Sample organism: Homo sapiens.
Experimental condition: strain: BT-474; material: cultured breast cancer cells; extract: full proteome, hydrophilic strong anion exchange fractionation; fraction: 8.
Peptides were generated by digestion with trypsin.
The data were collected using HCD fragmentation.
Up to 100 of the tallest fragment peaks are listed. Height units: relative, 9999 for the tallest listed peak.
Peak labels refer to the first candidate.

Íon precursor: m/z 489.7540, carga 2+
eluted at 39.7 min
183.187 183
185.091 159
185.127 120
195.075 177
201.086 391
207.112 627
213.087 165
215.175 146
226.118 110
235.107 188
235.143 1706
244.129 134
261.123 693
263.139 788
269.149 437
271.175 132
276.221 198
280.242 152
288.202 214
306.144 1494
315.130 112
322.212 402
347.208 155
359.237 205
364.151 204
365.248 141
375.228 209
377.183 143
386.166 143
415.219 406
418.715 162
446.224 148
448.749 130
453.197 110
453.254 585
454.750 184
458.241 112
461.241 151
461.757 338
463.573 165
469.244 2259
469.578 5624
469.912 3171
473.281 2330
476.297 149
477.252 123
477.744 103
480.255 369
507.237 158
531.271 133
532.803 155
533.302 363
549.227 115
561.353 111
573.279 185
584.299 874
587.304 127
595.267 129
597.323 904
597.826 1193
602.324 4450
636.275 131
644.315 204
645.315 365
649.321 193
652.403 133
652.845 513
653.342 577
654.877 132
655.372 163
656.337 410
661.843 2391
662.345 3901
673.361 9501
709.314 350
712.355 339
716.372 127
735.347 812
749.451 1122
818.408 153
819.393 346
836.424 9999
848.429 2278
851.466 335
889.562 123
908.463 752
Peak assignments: 288.202 [y2]; 359.237 [y3]; 473.281 [y4]; 602.324 [y5]; 673.361 [y6]; 836.424 [y7]; 418.715 [y7²⁺]; 306.144 [b2]; 377.183 [b3]; 271.175 [y2-NH3]; 656.337 [y6-NH3]; 818.408 [y7-H2O]; 819.393 [y7-NH3]; 185.127 [int(AI)]; 201.086 [int(AE)]; 207.112 [int(YA-CO)]; 235.107 [int(YA)]; 315.130 [int(AEN)]; 364.151 [int(YAE)]; 386.166 [int(AENA)]
Leading candidate: (+43.01)-VYAENAIR
How sure: 0.99
Other contenders: none in contention
Theoretical neutral mass: 977.4930 Da | Explained intensity: 44% | Source protein: Charged multivesicular body protein 1a (CHMP1A, Q9HD42) | Order taken from the database: I7-R8